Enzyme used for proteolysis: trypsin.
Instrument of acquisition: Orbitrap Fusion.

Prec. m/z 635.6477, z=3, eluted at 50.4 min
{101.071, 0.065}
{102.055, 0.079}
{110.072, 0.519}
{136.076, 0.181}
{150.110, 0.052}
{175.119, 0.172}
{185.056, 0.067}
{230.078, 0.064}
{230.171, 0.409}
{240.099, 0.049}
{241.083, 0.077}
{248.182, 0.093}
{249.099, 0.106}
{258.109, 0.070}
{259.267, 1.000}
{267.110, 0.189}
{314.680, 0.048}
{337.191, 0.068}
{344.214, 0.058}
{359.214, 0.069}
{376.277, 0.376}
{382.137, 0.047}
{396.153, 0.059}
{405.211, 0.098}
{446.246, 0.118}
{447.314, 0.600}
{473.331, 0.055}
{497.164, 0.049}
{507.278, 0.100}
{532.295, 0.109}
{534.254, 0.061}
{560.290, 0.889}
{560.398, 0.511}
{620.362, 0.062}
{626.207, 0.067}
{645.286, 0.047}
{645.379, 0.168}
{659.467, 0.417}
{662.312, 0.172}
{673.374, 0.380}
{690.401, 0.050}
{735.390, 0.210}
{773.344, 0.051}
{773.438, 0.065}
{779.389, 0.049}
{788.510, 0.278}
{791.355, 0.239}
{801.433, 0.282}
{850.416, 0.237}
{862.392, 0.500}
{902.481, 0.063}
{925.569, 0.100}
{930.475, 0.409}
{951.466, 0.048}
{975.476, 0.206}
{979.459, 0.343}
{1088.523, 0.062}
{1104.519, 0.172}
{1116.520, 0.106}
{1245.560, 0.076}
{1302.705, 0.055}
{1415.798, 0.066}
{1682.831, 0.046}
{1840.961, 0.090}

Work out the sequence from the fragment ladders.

Precursor neutral mass is 1903.921 Da (m/z 635.6477, charge state 3+).

With water plus a proton (19.018) as the starting point, the y ladder from the C-terminus reads:
y1 175.119: +156.101 = R
y3 405.211: +230.092 = maybe E + T, or M + V; order not shown
y4 534.254: +129.043 = E
y5 662.312: +128.058 = Q
y6 791.355: +129.043 = E
y7 862.392: +71.037 = A
y8 975.476: +113.084 = L/I
y9 1104.519: +129.043 = E
From the final y ion to the whole peptide (MH+): 800.41 = residues not identified by this step

b series read N-terminus first; origin at a proton (1.007):
b1 359.214: +358.207 = E with the terminal +229.16
b2 446.246: +87.032 = S
b3 560.290: +114.044 = N
b4 673.374: +113.084 = L/I
b5 801.433: +128.059 = Q
b6 930.475: +129.042 = E

That gives [TMT6plex]-ESNLQELAEQE<230.092>R; these steps do not settle the rest. Mass does not tell L from I, so L stands for either.

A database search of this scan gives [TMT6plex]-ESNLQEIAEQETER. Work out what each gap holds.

- TE: calculated 230.090, observed 230.092
The peptide's calculated mass is 1903.933 Da.

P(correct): 90%
Ions assigned:
175.119  y1
405.211  y3
534.254  y4
662.312  y5
791.355  y6
862.392  y7
975.476  y8
1104.519  y9
359.214  b1
446.246  b2
560.290  b3
673.374  b4
801.433  b5
930.475  b6
645.286  y5-NH3
773.344  y6-H2O
532.295  a3
645.379  a4
773.438  a5
902.481  a6
101.071  Imm-Q
102.055  Imm-E
230.171  whole tag